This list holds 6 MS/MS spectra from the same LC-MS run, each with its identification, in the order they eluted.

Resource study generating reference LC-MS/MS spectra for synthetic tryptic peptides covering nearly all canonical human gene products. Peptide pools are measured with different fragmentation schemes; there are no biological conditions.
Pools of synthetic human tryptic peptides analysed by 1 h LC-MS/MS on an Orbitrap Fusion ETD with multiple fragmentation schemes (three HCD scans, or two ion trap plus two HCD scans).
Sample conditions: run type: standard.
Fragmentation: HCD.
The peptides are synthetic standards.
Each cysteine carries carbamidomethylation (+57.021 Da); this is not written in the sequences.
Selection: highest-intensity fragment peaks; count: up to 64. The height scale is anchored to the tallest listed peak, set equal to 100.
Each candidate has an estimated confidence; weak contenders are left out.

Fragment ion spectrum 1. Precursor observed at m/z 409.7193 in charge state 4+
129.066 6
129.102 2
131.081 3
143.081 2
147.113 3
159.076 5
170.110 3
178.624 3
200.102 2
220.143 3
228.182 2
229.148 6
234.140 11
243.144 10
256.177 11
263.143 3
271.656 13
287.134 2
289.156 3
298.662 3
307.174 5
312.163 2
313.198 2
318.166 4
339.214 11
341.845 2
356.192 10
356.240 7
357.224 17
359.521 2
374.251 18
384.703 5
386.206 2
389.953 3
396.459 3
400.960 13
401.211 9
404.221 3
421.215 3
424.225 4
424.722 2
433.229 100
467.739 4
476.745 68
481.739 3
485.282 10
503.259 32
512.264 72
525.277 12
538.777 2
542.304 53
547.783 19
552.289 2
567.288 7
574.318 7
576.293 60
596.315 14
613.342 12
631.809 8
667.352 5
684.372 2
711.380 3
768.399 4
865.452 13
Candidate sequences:
* RVTQGAASPGHGIQEK - firm, 99%
Identified fragments:
int GA	129.066
y1-H2O	129.102
int AS-CO	131.081
int AA	143.081
y1	147.113
int AS	159.076
b3-H2O^2	170.110
int GAA	200.102
a2	228.182
b4-H2O^2	234.140
b4^2	243.144
b2	256.177
b5-NH3^2	263.143
b5^2	271.656
int TQG	287.134
y8^3	289.156
b6-NH3^2	298.662
b6^2	307.174
y9^3	318.166
b3-H2O	339.214
y10^3	341.845
y6^2	356.192
b3	357.224
y7^2	384.703
b8^2	386.206
y8-H2O^2	424.225
y8^2	433.229
y9-H2O^2	467.739
y9^2	476.745
b4	485.282
y10-H2O^2	503.259
y10^2	512.264
b5-NH3	525.277
y11-H2O^2	538.777
b5	542.304
y11^2	547.783
y12-H2O^2	567.288
y5	574.318
y12^2	576.293
b6-NH3	596.315
b6	613.342
y13-NH3^2	631.809
b7-NH3	667.352
b7	684.372
y6	711.380
y7	768.399
y8	865.452

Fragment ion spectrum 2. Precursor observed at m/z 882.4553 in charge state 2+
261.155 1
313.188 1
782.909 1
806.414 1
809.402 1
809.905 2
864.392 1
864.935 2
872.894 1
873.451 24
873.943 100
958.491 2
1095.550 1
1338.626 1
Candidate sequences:
* QALLNEHGAAQEQLNK - good, 90%
Identified fragments:
y2	261.155
b3	313.188
y14^2	782.909
b7	806.414
b15^2	809.402
y15-NH3^2	809.905
p-H2O^2	873.451
p-NH3^2	873.943
y9	958.491
y10	1095.550
y12	1338.626

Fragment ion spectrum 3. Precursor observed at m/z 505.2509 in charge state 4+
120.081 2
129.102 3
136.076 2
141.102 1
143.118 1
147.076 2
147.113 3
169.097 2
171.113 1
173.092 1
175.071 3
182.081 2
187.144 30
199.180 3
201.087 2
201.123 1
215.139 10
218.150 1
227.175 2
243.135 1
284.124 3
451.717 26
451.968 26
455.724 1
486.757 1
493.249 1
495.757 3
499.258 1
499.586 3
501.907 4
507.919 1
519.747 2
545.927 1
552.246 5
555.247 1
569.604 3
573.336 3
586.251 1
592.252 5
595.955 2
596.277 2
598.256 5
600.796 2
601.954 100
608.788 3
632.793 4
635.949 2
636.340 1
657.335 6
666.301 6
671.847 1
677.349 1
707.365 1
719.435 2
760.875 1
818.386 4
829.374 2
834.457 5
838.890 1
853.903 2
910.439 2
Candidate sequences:
* TLPADQKPECRPYWEK - good, 90%
Identified fragments:
y1-H2O	129.102
imm Y	136.076
int PA-CO	141.102
y1	147.113
int PA	169.097
a2	187.144
b2	215.139
int PAD	284.124
y14^4	451.717
y14^4 iso1	451.968
y7^2	519.747
y12^3	545.927
y13^3	569.604
y14^3	601.954
y9^2	632.793
y11^2	760.875
y12^2	818.386
y13^2	853.903

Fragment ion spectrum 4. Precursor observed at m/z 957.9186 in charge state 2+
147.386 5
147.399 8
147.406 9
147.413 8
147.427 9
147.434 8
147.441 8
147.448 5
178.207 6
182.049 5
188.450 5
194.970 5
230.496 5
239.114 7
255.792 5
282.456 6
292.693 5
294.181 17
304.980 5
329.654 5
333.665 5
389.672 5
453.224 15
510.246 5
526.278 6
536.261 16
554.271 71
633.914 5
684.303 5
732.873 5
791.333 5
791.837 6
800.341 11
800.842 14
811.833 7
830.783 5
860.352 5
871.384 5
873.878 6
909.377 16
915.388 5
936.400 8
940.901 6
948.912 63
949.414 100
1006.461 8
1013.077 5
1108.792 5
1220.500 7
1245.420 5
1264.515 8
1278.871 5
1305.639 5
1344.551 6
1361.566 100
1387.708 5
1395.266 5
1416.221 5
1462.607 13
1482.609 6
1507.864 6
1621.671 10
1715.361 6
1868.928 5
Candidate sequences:
* APFHTPPEEPNECDFK - good, 90%
Identified fragments:
int HT	239.114
y2	294.181
b4	453.224
a5	526.278
b5-H2O	536.261
b5	554.271
y13-H2O^2	791.333
y13-H2O^2 iso1	791.837
y13^2	800.341
y13^2 iso1	800.842
y14^2	873.878
y7	909.377
p-H2O^2	948.912
p-NH3^2	949.414
b9	1006.461
y10	1264.515
y11-NH3	1344.551
y11	1361.566
y12	1462.607
b14	1621.671

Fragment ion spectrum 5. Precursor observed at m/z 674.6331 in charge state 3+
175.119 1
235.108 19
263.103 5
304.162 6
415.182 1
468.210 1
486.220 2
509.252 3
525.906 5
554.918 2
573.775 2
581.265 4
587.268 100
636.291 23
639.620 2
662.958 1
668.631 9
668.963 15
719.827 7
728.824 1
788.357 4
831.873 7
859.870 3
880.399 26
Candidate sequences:
* DFPSHYEEALRDEEER - firm, 99%
Identified fragments:
y1	175.119
a2	235.108
b2	263.103
y2	304.162
y8^2	509.252
y13^3	554.918
y9^2	573.775
y14^3	587.268
y15^3	636.291
p-H2O^3	668.631
p-NH3^3	668.963
y11^2	719.827
y12^2	788.357
y13^2	831.873
b14^2	859.870
y14^2	880.399

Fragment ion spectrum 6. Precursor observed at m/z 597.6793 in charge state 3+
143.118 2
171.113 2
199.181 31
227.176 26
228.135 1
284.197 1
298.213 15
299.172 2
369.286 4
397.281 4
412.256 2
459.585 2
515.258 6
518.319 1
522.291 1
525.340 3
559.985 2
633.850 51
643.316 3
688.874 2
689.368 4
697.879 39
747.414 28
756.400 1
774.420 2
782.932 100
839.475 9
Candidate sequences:
* LLAVQPSRGLIQPNER - firm, 99%
Identified fragments:
int AV-CO	143.118
int AV	171.113
a2	199.181
b2	227.176
int VQ	228.135
int LAV	284.197
b3	298.213
int AVQ	299.172
a4	369.286
b4	397.281
int LAVQ	412.256
y4	515.258
b10^2	518.319
y14^3	522.291
b5	525.340
y15^3	559.985
y11^2	633.850
y5	643.316
y12-H2O^2	688.874
y12-NH3^2	689.368
y12^2	697.879
y13^2	747.414
y6	756.400
y14-NH3^2	774.420
y14^2	782.932
y15^2	839.475